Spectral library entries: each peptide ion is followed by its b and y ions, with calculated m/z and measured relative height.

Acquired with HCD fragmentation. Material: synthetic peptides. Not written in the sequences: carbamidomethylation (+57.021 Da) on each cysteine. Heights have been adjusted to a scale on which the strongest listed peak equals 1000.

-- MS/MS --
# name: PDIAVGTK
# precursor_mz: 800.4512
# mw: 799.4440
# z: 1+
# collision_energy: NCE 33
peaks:
147.113, 70 <y1>
213.087, 480 <b2>
248.160, 70 <y2>
305.182, 430 <y3>
326.171, 670 <b3>
397.208, 1000 <b4>
404.250, 540 <y4>
475.287, 300 <y5>
496.277, 200 <b5>
553.298, 70 <b6>
588.372, 300 <y6>
654.346, 50 <b7>
703.398, 60 <y7>

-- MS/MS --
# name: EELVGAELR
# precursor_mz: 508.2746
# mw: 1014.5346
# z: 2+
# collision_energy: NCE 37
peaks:
175.119, 150 <y1>
259.092, 320 <b2>
288.203, 280 <y2>
372.177, 50 <b3>
417.246, 40 <y3>
488.283, 60 <y4>
545.304, 1000 <y5>
644.373, 420 <y6>
757.457, 270 <y7>
886.499, 20 <y8>

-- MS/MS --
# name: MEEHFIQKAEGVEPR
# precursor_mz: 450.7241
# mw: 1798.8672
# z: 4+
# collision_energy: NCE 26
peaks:
136.589, 10 <y2^2>
175.119, 30 <y1>
261.090, 60 <b2>
264.100, 20 <b4^2>
272.172, 600 <y2>
337.634, 20 <b5^2>
401.214, 150 <y3>
425.235, 30 <y11^3>
443.243, 70 <y8^2>
470.921, 200 <y12^3>
500.283, 40 <y4>
507.272, 120 <y9^2>
510.242, 20 <b13^3>
513.935, 200 <y13^3>
527.192, 60 <b4>
556.950, 1000 <y14^3>
557.771, 20 <b9^2>
563.814, 180 <y10^2>
637.349, 200 <y11^2>
650.803, 40 <b11^2>
674.260, 30 <b5>
686.347, 180 <y6>
700.337, 40 <b12^2>
705.878, 50 <y12^2>
757.384, 130 <y7>
787.344, 20 <b6>
885.479, 30 <y8>
915.403, 20 <b7>

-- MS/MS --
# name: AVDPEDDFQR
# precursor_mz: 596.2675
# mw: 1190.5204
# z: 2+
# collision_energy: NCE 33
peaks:
171.113, 380 <b2>
175.119, 80 <y1>
286.140, 200 <b3>
303.178, 40 <y2>
450.246, 170 <y3>
453.701, 910 <y7^2>
511.215, 150 <y8^2>
565.273, 160 <y4>
680.300, 350 <y5>
809.342, 280 <y6>
889.357, 30 <b8>
906.395, 1000 <y7>
1021.422, 360 <y8>

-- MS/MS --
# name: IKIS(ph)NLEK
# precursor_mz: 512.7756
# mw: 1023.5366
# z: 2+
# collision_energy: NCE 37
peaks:
147.113, 1000 <y1>
242.186, 430 <b2>
276.155, 430 <y2>
355.270, 170 <b3>
389.239, 200 <y3>
456.234, 250 <y7^2>
503.282, 240 <y4>
636.312, 100 <b5>
670.281, 100 <y5>
783.365, 50 <y6>
911.460, 50 <y7>

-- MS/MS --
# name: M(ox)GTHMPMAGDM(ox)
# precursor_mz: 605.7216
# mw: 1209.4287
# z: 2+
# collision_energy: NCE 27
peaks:
166.053, 1000 <y1>
205.064, 10 <b2>
281.080, 210 <y2>
306.112, 10 <b3>
338.102, 190 <y3>
409.139, 160 <y4>
437.174, 30 <b8^2>
443.171, 60 <b4>
523.199, 60 <b10^2>
574.211, 290 <b5>
637.232, 90 <y6>
671.264, 20 <b6>
768.273, 20 <y7>
802.304, 210 <b7>
873.342, 330 <b8>
930.363, 140 <b9>
1045.390, 250 <b10>

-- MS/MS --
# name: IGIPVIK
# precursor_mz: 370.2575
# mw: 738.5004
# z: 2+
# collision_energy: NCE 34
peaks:
147.113, 180 <y1>
171.113, 150 <b2>
228.663, 50 <y4^2>
260.197, 620 <y2>
284.197, 10 <b3>
359.265, 80 <y3>
456.318, 1000 <y4>
480.318, 50 <b5>
569.402, 40 <y5>
626.424, 270 <y6>

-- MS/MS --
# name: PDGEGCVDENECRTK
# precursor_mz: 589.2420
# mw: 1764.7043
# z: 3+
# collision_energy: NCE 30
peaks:
147.113, 60 <y1>
213.087, 220 <b2>
248.160, 20 <y2>
270.108, 60 <b3>
282.650, 30 <y4^2>
347.171, 10 <y5^2>
399.151, 100 <b4>
404.193, 60 <y6^2>
404.262, 30 <y3>
468.714, 160 <y7^2>
526.227, 80 <y8^2>
564.292, 160 <y4>
575.761, 100 <y9^2>
616.203, 160 <b6>
655.777, 60 <y10^2>
684.288, 450 <y11^2>
693.335, 120 <y5>
715.272, 20 <b7>
748.809, 50 <y12^2>
759.783, 20 <b13^2>
777.320, 900 <y13^2>
807.378, 180 <y6>
830.299, 130 <b8>
834.833, 1000 <y14^2>
936.420, 140 <y7>
959.341, 20 <b9>
1051.447, 250 <y8>
1150.516, 80 <y9>

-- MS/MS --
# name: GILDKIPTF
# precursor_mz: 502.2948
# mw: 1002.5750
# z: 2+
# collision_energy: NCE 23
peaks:
166.086, 240 <y1>
171.113, 410 <b2>
267.134, 50 <y2>
284.197, 130 <b3>
364.187, 380 <y3>
369.231, 30 <b7^2>
399.224, 40 <b4>
417.242, 400 <y7^2>
419.755, 30 <b8^2>
473.784, 10 <y8^2>
477.271, 50 <y4>
527.319, 60 <b5>
605.366, 70 <y5>
640.403, 320 <b6>
720.393, 480 <y6>
737.456, 40 <b7>
833.477, 1000 <y7>
838.503, 230 <b8>

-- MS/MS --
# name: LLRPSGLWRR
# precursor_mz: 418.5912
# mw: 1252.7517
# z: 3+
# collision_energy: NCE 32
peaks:
175.119, 1000 <y1>
227.175, 96 <b2>
259.153, 82 <y3^2>
312.695, 14 <b6^2>
315.695, 27 <y4^2>
331.220, 41 <y2>
344.206, 55 <y5^2>
383.277, 123 <b3>
387.722, 41 <y6^2>
436.248, 932 <y7^2>
462.277, 14 <b8^2>
514.299, 96 <y8^2>
517.299, 68 <y3>
540.327, 151 <b9^2>
567.361, 27 <b5>
624.383, 343 <b6>
687.405, 27 <y5>
737.467, 110 <b7>
871.490, 55 <y7>
923.546, 41 <b8>

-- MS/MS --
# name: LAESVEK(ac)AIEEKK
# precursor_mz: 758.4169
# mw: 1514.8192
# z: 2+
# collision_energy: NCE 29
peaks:
147.113, 260 <y1>
185.128, 730 <b2>
275.208, 310 <y2>
314.171, 290 <b3>
401.203, 110 <b4>
404.250, 210 <y3>
500.271, 110 <b5>
533.293, 380 <y4>
558.319, 100 <y9^2>
601.835, 280 <y10^2>
646.377, 240 <y5>
666.356, 610 <y11^2>
701.875, 360 <y12^2>
717.414, 460 <y6>
799.420, 80 <b7>
887.520, 380 <y7>
1016.562, 1000 <y8>
1115.631, 250 <y9>
1202.663, 470 <y10>
1331.705, 220 <y11>